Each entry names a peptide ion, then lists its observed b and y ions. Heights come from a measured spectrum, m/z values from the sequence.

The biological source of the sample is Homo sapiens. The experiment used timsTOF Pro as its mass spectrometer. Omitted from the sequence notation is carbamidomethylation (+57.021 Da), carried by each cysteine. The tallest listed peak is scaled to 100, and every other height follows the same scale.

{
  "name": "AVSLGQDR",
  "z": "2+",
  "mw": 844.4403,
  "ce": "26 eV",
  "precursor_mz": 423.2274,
  "peaks": [[418.204, 62, "y3"], [475.226, 100, "y4"], [556.309, 48, "b6"], [588.310, 23, "y5"], [671.336, 47, "b7"], [675.342, 99, "y6"], [774.410, 52, "y7"]]
}

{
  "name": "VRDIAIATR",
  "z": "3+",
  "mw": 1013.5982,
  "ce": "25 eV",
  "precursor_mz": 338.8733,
  "peaks": [[256.177, 26, "b2"], [276.167, 27, "y2"], [347.204, 46, "y3"], [371.204, 100, "b3"], [460.288, 24, "y4"], [484.288, 34, "b4"], [531.325, 43, "y5"], [555.325, 99, "b5"], [759.436, 13, "y7"]]
}

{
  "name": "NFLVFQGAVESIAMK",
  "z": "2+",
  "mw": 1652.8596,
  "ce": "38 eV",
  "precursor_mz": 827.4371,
  "peaks": [[262.119, 52, "b2"], [278.153, 29, "y2"], [349.190, 46, "y3"], [375.203, 100, "b3"], [462.274, 36, "y4"], [474.271, 71, "b4"], [549.307, 18, "y5"], [621.340, 19, "b5"], [678.349, 25, "y6"], [749.398, 35, "b6"], [777.417, 42, "y7"], [806.420, 19, "b7"], [848.455, 12, "y8"], [905.476, 24, "y9"], [1033.535, 27, "y10"], [1105.568, 18, "b10"], [1180.603, 10, "y11"], [1279.672, 22, "y12"], [1392.755, 16, "y13"]]
}

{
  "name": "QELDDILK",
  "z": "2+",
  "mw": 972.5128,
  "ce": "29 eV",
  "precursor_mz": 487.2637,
  "peaks": [[260.197, 35, "y2"], [371.193, 31, "b3"], [373.281, 68, "y3"], [486.219, 50, "b4"], [488.308, 51, "y4"], [603.335, 100, "y5"], [714.330, 14, "b6"], [716.419, 34, "y6"], [827.415, 20, "b7"], [845.461, 27, "y7"]]
}

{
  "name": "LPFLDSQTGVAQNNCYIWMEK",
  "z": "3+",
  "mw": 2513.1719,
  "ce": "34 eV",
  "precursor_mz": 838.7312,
  "peaks": [[276.155, 46, "y2"], [358.213, 52, "b3"], [407.196, 62, "y3"], [471.297, 85, "b4"], [586.324, 42, "b5"], [593.275, 100, "y4"], [629.273, 94, "y9^2+"], [673.356, 100, "b6"], [693.302, 44, "y10^2+"], [706.359, 32, "y5"], [801.414, 55, "b7"], [806.866, 66, "y13^2+"], [869.423, 39, "y6"], [902.462, 57, "b8"], [959.483, 65, "b9"], [1022.449, 24, "y17^2+"], [1029.453, 33, "y7"], [1058.552, 85, "b10"], [1129.589, 51, "b11"], [1143.496, 58, "y8"], [1257.539, 42, "y9"], [1257.647, 44, "b12"], [1385.598, 20, "y10"], [1456.635, 49, "y11"]]
}

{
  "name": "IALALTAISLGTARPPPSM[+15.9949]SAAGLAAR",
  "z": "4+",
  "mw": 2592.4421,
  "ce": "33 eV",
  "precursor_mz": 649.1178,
  "peaks": [[298.213, 33, "b3"], [317.193, 31, "y3"], [369.250, 37, "b4"], [430.277, 37, "y4"], [482.334, 44, "b5"], [487.299, 32, "y5"], [558.336, 86, "y6"], [583.381, 33, "b6"], [621.319, 46, "y13^2+"], [629.373, 18, "y7"], [654.419, 36, "b7"], [676.917, 43, "b14^2+"], [716.405, 17, "y8"], [734.888, 50, "y15^2+"], [785.412, 50, "y16^2+"], [813.923, 44, "y17^2+"], [870.465, 91, "y18^2+"], [913.981, 100, "y19^2+"], [950.472, 29, "y10"], [983.046, 39, "b20^2+"], [1006.041, 30, "y21^2+"], [1047.525, 24, "y11"]]
}

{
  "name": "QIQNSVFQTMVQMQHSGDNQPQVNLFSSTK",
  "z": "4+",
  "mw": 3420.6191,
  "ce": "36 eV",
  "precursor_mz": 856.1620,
  "peaks": [[335.193, 5, "y3"], [422.225, 58, "y4"], [448.248, 28, "y8^2+"], [484.251, 30, "b4"], [560.803, 100, "y10^2+"], [569.293, 33, "y5"], [682.377, 27, "y6"], [796.420, 46, "y7"], [895.488, 15, "y8"], [900.930, 55, "b15^2+"], [1023.547, 41, "y9"], [1120.600, 36, "y10"], [1276.635, 31, "b11"], [1376.645, 26, "y24^2+"]]
}

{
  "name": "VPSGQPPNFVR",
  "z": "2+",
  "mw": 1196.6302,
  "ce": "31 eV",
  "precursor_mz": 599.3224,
  "peaks": [[469.241, 23, "b5"], [535.299, 9, "y4"], [632.352, 11, "y5"], [663.346, 27, "b7"], [729.404, 100, "y6"], [857.463, 7, "y7"], [914.484, 25, "y8"], [1001.516, 37, "y9"]]
}

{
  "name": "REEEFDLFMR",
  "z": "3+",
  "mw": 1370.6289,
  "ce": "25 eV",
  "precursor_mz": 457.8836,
  "peaks": [[286.151, 66, "b2"], [306.159, 48, "y2"], [414.707, 62, "y6^2+"], [415.194, 58, "b3"], [453.228, 88, "y3"], [544.236, 40, "b4"], [566.312, 32, "y4"], [681.339, 32, "y5"], [691.305, 25, "b5"], [806.332, 100, "b6"], [828.407, 25, "y6"], [919.416, 9, "b7"]]
}

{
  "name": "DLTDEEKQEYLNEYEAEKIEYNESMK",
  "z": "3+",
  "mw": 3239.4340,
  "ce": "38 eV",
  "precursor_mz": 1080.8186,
  "peaks": [[365.185, 55, "y3"], [494.228, 100, "y4"], [571.282, 97, "y9^2+"], [703.278, 64, "b6"], [771.334, 26, "y6"], [804.357, 31, "b13^2+"], [900.377, 43, "y7"], [950.410, 74, "b15^2+"], [1013.461, 18, "y8"], [1050.450, 32, "b17^2+"], [1088.474, 58, "b9"], [1141.512, 77, "y18^2+"], [1141.556, 31, "y9"], [1251.538, 62, "b10"], [1341.635, 38, "y11"], [1398.631, 16, "y22^2+"], [1470.678, 61, "y12"]]
}